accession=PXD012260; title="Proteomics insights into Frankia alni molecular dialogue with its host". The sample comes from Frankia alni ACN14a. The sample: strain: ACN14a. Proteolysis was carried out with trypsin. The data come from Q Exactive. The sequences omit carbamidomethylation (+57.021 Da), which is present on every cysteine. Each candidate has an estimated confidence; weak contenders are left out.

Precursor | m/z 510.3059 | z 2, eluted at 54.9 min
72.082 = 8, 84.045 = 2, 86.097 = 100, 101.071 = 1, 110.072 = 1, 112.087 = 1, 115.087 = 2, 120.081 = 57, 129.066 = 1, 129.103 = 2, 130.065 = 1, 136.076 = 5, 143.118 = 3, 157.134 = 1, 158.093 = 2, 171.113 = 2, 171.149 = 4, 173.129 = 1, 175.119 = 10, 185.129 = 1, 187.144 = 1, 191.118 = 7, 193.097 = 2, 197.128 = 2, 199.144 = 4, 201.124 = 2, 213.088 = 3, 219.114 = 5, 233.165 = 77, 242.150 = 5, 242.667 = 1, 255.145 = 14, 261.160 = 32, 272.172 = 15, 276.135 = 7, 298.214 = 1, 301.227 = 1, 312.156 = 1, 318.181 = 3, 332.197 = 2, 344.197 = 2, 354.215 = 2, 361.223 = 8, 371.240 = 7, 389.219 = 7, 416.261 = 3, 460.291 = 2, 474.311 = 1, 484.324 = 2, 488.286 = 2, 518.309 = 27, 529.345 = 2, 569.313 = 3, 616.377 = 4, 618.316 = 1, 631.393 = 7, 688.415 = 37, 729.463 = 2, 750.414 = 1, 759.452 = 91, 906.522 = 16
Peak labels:
- 175.119: y1
- 272.172: y2
- 371.240: y3
- 518.309: y4
- 631.393: y5
- 688.415: y6
- 759.452: y7
- 906.522: y8
- 261.160: b2
- 332.197: b3
- 389.219: b4
- 158.093: y1-NH3
- 255.145: y2-NH3
- 354.215: y3-NH3
- 233.165: a2
- 361.223: a4
- 101.071: internal AG-CO
- 129.066: internal AG
- 143.118: internal GL-CO
- 171.113: internal GL
- 191.118: internal FA-CO
- 197.128: internal VP
- 219.114: internal FA
- 242.150: internal AGL
- 276.135: internal FAG
- 318.181: internal GLF
- 344.197: internal FVP
- 72.082: V immonium
- 86.097: L/I immonium
- 112.087: R-NH3 immonium
- 120.081: F immonium
Sequence: IFAGLFVPR - 0.99
Mods: none; Elemental formula: C51H78N12O10; Error: +0.8 ppm; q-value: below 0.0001; Precursor neutral mass: 1018.597 Da; Order taken from the database: none